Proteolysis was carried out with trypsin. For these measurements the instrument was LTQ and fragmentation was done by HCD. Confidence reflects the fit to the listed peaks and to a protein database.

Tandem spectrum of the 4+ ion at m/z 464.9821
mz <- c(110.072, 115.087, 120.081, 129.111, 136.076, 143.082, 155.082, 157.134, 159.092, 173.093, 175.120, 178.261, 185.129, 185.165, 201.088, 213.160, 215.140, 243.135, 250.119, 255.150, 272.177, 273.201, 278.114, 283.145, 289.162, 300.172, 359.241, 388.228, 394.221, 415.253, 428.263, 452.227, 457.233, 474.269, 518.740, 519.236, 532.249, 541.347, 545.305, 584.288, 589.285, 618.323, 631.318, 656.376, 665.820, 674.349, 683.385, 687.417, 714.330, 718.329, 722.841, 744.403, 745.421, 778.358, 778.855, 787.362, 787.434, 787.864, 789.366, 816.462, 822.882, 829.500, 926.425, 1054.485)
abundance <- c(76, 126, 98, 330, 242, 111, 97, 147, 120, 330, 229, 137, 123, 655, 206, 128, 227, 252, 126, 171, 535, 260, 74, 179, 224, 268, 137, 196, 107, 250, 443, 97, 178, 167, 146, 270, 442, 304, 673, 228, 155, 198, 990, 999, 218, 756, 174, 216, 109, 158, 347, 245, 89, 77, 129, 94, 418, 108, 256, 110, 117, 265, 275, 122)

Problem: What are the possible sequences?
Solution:
#1 VIAENYLQHAEHYNR (prob. 0.99)

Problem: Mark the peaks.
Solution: 110.07 [H immonium], 136.08 [Y immonium], 175.12 [y1], 185.17 [a2], 213.16 [b2], 289.16 [y2], 452.23 [y3], 518.74 [y8-H2O 2+], 519.24 [y8-NH3 2+], 584.29 [y9 2+], 589.29 [y4], 665.82 [y10 2+], 714.33 [y11-NH3 2+], 718.33 [y5], 722.84 [y11 2+], 778.36 [y12-H2O 2+], 778.86 [y12-NH3 2+], 787.36 [y12 2+], 787.86 [y12 2+ isotope], 789.37 [y6], 822.88 [y13 2+], 926.43 [y7], 1054.49 [y8]

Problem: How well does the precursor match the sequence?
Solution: The m/z should be 464.9814 in theory, so the error is +1.5 ppm.